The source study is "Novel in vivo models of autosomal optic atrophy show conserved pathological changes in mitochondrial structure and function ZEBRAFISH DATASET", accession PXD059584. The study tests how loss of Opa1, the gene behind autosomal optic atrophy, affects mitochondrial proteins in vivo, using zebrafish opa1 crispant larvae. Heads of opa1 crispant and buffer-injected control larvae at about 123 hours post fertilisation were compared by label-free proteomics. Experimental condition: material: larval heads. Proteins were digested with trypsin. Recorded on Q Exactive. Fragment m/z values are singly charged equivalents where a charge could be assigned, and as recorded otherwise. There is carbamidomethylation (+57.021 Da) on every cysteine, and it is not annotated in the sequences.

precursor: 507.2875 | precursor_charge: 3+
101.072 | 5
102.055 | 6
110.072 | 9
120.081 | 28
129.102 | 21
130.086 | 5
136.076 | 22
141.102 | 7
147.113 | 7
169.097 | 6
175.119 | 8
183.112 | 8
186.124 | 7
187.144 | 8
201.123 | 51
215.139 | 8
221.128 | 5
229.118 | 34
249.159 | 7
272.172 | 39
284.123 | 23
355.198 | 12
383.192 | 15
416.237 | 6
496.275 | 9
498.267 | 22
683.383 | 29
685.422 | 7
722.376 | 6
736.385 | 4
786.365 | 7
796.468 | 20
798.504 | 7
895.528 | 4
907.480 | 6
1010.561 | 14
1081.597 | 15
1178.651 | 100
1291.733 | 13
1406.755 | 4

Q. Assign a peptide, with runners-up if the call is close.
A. IDLPADVLGKPEPR [very strong]

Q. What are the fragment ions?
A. Imm-E (102.06); internal PA-CO (141.10); internal PA (169.10); y1 (175.12); internal GK (186.12); a2 (201.12); b2 (229.12); y2 (272.17); internal PAD (284.12); internal KPE (355.20); internal PADV (383.19); internal PADVL (496.28); y4 (498.27); y6 (683.38); y7 (796.47); y8 (895.53); y9 (1010.56); y10 (1081.60); y11 (1178.65); y12 (1291.73); y13 (1406.76)

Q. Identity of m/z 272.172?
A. Peak at m/z 272.172, assigned y2: the last 2 residues (PR), charge 1+.

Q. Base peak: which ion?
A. For m/z 1178.651, the assignment is y11: the last 11 residues (PADVLGKPEPR), charge 1+.

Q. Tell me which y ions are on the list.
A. y1, y2, y4, y6, y7, y8, y9, y10, y11, y12 and y13.